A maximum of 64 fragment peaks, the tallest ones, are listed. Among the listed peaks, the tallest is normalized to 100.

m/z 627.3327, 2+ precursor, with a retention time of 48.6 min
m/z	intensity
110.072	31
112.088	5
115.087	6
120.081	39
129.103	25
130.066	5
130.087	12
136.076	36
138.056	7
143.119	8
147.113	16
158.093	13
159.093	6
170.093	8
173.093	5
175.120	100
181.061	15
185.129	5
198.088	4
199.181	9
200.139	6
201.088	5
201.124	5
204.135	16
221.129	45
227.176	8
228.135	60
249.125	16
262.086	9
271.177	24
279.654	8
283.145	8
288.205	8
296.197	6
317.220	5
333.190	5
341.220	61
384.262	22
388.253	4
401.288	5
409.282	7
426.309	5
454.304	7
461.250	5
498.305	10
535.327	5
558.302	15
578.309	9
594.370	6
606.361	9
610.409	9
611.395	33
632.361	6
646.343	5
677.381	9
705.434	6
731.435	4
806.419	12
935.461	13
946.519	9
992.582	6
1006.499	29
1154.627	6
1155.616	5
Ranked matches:
1. NM[Oxidation]SSLVAFAIGK, probable, 90%
Mods: oxidation on M2
Chemical formula: C55H92N14O17S
Calculated mass: 1252.6486 Da
Measured neutral mass: 1252.651 Da
Peak annotations:
m/z 120.081: immonium F
m/z 129.103: y1-H2O
m/z 130.087: y1-NH3
m/z 147.113: y1
m/z 198.088: b2-CH4SO
m/z 204.135: y2
m/z 262.086: b2
m/z 317.220: y3
m/z 388.253: y4
m/z 535.327: y5
m/z 606.361: y6
m/z 705.434: y7
m/z 992.582: y10

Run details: Enzyme: trypsin. Fragmentation technique: HCD.